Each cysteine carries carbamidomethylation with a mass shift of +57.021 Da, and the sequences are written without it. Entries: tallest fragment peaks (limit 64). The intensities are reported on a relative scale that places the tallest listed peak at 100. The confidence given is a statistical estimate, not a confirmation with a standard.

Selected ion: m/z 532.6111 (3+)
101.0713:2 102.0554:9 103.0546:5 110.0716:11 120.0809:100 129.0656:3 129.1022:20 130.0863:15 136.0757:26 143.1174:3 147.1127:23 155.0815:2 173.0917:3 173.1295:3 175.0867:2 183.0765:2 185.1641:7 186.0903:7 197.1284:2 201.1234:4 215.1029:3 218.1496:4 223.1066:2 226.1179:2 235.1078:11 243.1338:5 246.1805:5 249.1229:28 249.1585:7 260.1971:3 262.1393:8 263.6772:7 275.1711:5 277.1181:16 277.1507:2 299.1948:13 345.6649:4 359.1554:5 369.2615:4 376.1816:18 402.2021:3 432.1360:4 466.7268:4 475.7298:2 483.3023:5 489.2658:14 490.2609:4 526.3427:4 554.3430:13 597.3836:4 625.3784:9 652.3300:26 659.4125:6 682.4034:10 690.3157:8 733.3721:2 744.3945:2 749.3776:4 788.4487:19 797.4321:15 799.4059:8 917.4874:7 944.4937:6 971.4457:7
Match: VLRNAAGN[+0.9840]FYINDK
Confidence: 0.99
Modified residues: deamidation on N8
Elemental formula: C71H110N20O22
Calculated monoisotopic mass: 1594.8104 Da
Cleavages seen: 11 of 13
Protein: Delta-1-pyrroline-5-carboxylate dehydrogenase, mitochondrial (ALDH4A1, P30038)
Residues: 496-509
Taxon: Homo sapiens
Precursor neutral mass: 1594.811 Da
Matched peaks:
101.0713 2 AG-CO internal
102.0554 9 unassigned
103.0546 5 unassigned
110.0716 11 unassigned
120.0809 100 imm(F)
129.0656 3 AG internal
129.1022 20 y_1-H2O
130.0863 15 y_1-NH3
136.0757 26 imm(Y)
143.1174 3 unassigned
147.1127 23 y_1
155.0815 2 unassigned
173.0917 3 unassigned
173.1295 3 unassigned
175.0867 2 unassigned
183.0765 2 unassigned
185.1641 7 a_2
186.0903 7 unassigned
197.1284 2 unassigned
201.1234 4 unassigned
215.1029 3 unassigned
218.1496 4 unassigned
223.1066 2 unassigned
226.1179 2 unassigned
235.1078 11 unassigned
243.1338 5 unassigned
246.1805 5 unassigned
249.1229 28 unassigned
249.1585 7 unassigned
260.1971 3 unassigned
262.1393 8 y_2
263.6772 7 unassigned
275.1711 5 unassigned
277.1181 16 unassigned
277.1507 2 unassigned
299.1948 13 unassigned
345.6649 4 unassigned
359.1554 5 y_3-NH3
369.2615 4 b_3
376.1816 18 y_3
402.2021 3 unassigned
432.1360 4 unassigned
466.7268 4 unassigned
475.7298 2 unassigned
483.3023 5 b_4
489.2658 14 y_4
490.2609 4 unassigned
526.3427 4 a_5
554.3430 13 b_5
597.3836 4 a_6
625.3784 9 b_6
652.3300 26 y_5
659.4125 6 unassigned
682.4034 10 b_7
690.3157 8 unassigned
733.3721 2 unassigned
744.3945 2 unassigned
749.3776 4 unassigned
788.4487 19 unassigned
797.4321 15 b_8
799.4059 8 y_6
917.4874 7 unassigned
944.4937 6 b_9
971.4457 7 y_8

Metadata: The biological source of the sample is Homo sapiens. Protease: trypsin. Fragmentation used: HCD.